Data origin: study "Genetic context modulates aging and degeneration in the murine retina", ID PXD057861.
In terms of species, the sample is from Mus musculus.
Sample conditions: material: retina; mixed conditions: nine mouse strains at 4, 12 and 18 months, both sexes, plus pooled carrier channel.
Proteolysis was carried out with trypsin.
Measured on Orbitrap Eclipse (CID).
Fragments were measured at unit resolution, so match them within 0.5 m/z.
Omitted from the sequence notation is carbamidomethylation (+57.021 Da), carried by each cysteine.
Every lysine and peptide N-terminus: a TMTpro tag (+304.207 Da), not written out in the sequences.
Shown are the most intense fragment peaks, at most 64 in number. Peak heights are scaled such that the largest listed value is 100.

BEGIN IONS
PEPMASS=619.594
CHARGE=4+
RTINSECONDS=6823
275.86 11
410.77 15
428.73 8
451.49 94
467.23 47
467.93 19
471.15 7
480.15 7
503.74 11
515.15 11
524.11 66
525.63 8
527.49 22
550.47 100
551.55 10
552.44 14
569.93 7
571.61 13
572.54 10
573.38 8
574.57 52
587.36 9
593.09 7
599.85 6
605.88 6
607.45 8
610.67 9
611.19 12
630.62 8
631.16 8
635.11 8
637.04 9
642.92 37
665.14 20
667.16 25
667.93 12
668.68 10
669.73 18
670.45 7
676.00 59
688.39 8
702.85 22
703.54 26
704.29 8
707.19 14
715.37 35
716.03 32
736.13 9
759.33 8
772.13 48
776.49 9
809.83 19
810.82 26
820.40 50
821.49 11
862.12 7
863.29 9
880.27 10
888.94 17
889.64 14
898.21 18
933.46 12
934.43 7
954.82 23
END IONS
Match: EASDIILTDDNFSSIVK (confidence 0.99)
Mods: only the fixed ones | Formula: C97[13C]14H181N21[15N]4O37 | Calculated mass: 2474.3401 Da | Explained intensity: 42% | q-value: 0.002 | Protein match: Plasma membrane calcium-transporting ATPase 2 (Atp2b2, Q9R0K7) | Protein positions: 802-818 | Organism: Mus musculus | Measured neutral mass: 2474.347 Da
Interpreted peaks:
* 275.86 = y2++
* 451.49 = y1
* 524.11 = b7++
* 550.47 = y2
* 551.55 = y2 13C
* 574.57 = b8++
* 607.45 = y8++
* 665.14 = y9++
* 715.37 = y10++
* 772.13 = y11++
* 820.40 = b5 or b12++
* 898.21 = b14-H2O++
* 933.46 = b6
* 934.43 = b6 13C